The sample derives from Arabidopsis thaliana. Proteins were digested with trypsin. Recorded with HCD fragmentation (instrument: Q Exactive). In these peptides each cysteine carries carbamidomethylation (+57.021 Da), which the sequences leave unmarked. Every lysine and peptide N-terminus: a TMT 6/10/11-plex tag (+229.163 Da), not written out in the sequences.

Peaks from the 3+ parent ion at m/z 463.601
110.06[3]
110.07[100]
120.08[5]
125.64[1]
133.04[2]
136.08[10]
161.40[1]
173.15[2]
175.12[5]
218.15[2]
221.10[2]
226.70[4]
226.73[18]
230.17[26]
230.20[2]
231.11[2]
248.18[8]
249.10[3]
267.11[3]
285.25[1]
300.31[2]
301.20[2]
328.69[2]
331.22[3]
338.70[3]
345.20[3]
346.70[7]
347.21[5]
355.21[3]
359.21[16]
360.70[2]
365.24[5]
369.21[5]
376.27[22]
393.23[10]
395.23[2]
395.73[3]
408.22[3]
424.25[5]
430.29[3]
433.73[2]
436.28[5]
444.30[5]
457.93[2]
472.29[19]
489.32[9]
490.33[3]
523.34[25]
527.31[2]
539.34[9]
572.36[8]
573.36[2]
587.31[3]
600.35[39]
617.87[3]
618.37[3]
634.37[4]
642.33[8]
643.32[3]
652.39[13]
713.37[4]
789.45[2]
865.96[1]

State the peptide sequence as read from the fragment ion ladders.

Precursor m/z 463.601 at 3+ works out to 1387.781 Da neutral mass.

Start at 19.018 (water plus a proton) and follow the y series from the C-terminus:
y1 376.27: +357.25 = K(+229.16)
y2 523.34: +147.07 = F
y3 652.39: +129.05 = E
y4 789.45: +137.06 = H
From the final y ion to the full peptide (MH+): 599.34 = a stretch of undetermined residues

Stepping through the b ions from the N-terminus, beginning from a proton (1.007):
b1 359.21: +358.20 = E with the terminal +229.16
b2 472.29: +113.08 = L/I
b3 600.35: +128.06 = Q

The peptide comes out as ELQHEFK, calculated mass 1387.787 Da. Note that the steps do not separate L from I.

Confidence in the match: confident
Peak annotations: {"H immonium": 110.07, "F immonium": 120.08, "tag ion": 230.17, "internal-HE-H2O": 249.10, "internal-HE": 267.11, "a1": 331.22, "b1": 359.21, "b4-NH3^2+": 360.70, "b4^2+": 369.21, "y1": 376.27, "y4^2+": 395.23, "b5^2+": 433.73, "a2": 444.30, "parent-NH3^3+": 457.93, "b2": 472.29, "y2": 523.34, "a3": 572.36, "a3 M+1": 573.36, "b3": 600.35, "y3-H2O": 634.37, "y3": 652.39, "y4": 789.45}